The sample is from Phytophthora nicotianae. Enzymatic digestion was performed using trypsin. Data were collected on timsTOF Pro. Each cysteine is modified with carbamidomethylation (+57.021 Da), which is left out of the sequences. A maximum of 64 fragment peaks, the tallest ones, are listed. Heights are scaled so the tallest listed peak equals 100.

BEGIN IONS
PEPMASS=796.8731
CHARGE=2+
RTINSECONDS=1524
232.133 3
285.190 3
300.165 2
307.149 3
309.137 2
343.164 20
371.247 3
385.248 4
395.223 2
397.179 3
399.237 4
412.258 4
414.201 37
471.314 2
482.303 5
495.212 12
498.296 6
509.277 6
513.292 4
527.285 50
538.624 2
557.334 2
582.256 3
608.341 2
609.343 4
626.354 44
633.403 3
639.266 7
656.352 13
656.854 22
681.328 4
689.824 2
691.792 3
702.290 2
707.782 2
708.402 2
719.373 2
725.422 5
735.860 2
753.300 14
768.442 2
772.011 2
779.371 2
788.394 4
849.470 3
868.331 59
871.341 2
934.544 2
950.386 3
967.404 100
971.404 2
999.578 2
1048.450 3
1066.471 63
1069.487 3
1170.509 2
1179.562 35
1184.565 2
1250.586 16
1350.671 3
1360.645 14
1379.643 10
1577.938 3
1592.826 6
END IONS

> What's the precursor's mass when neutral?
Computed: 1591.732 Da. Method: (m/z − 1.00728) × 2.

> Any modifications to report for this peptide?
Modifications to report: none.

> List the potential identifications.
DVQALVVDNGSGMCK
Estimated probability: 0.99

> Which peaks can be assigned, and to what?
307.149 (y2 +CK); 495.212 (y4 +GM); 639.266 (y6 +GS); 753.300 (y7 +N); 868.331 (y8 +D); 967.404 (y9 +V); 1066.471 (y10 +V); 1179.562 (y11 +L); 1250.586 (y12 +A); 689.824 (y13²⁺ +Q); 343.164 (b3 +DVQ); 414.201 (b4 +A); 527.285 (b5 +L); 626.354 (b6 +V); 725.422 (b7 +V); 950.386 (y9-NH3); 1048.450 (y10-H2O); 1360.645 (y13-H2O); 681.328 (y13-NH3²⁺); 397.179 (b4-NH3); 509.277 (b5-H2O); 608.341 (b6-H2O); 708.402 (b7-NH3); 412.258 (internal VQAL)

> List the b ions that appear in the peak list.
b3, b4, b5, b6 and b7.

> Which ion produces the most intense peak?
The ion observed at m/z 967.404 is y9. It represents the last 9 residues (VDNGSGMCK), charge 1+.